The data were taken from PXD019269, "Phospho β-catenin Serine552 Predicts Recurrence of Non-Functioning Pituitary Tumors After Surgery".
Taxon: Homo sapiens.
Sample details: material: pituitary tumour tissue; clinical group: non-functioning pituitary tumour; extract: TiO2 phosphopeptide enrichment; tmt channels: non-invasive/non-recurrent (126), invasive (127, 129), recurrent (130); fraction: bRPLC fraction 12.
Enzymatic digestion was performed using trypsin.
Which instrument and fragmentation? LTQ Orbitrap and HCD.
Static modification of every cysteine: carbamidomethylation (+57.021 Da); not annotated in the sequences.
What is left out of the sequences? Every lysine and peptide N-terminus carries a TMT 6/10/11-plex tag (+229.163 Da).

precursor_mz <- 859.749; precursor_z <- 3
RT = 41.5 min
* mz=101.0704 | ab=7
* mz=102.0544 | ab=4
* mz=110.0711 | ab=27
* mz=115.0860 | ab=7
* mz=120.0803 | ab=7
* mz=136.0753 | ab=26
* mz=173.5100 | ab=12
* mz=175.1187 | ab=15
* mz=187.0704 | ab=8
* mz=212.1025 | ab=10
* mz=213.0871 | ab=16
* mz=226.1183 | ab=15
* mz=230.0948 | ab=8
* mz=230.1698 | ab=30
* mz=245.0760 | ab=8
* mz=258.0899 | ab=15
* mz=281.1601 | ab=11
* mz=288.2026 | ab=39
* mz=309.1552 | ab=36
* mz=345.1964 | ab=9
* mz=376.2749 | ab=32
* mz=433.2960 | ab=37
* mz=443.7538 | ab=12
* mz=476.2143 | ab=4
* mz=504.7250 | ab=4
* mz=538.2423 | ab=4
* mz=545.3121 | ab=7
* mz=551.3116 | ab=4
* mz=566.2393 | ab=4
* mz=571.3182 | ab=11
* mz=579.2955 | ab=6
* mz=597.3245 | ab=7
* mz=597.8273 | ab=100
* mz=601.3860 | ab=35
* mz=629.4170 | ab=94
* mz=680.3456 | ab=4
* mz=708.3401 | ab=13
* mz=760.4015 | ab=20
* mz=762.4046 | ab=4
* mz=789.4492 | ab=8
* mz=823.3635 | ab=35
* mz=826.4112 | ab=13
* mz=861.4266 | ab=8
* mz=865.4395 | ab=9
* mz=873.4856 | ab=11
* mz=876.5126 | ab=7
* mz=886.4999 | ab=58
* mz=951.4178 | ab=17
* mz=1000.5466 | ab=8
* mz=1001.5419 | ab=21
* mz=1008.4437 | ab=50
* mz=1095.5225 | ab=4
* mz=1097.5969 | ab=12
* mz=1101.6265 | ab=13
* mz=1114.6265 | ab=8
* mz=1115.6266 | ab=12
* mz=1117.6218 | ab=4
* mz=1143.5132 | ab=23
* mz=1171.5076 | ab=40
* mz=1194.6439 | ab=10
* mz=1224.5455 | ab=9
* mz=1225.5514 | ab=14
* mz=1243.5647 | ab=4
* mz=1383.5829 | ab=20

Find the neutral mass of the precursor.
It comes to 2576.225 Da, via (m/z − 1.00728) × 3.

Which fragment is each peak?
  376.2749 y1 +K
  433.2960 y2 +G
  629.4170 y4 +PV
  789.4492 y5 +C
  886.4999 y6 +P
  443.7538 y6^2
  1000.5466 y7 +N
  1097.5969 y8 +P
  1194.6439 y9 +P
  597.8273 y9^2
  345.1964 b1 +D
  579.2955 b3 +FS
  708.3401 b4 +E
  823.3635 b5 +D
  951.4178 b6 +Q
  1008.4437 b7 +G
  1171.5076 b8 +Y
  1383.5829 b10 +PD
  680.3456 a4
  1143.5132 a8
  212.1025 internal-PN
  213.0871 internal-PD
  230.0948 internal-PC-28
  245.0760 internal-ED
  258.0899 internal-PC
  309.1552 internal-PPN
  566.2393 internal-PPNPC
  101.0704 imm(Q)
  102.0544 imm(E)
  120.0803 imm(F)
  136.0753 imm(Y)
  230.1698 intact tag

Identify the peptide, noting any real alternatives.
DFSEDQGYPDPPNPCPVGK (0.99)

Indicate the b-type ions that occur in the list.
b1, b3, b4, b5, b6, b7, b8 and b10.

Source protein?
Neuroendocrine protein 7B2 (SCG5, P05408), residues 106 to 124.

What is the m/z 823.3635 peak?
m/z 823.3635 corresponds to b5, i.e. the first 5 residues (DFSED), charge 1+.

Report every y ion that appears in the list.
y1, y2, y4, y5, y6, y7, y8 and y9.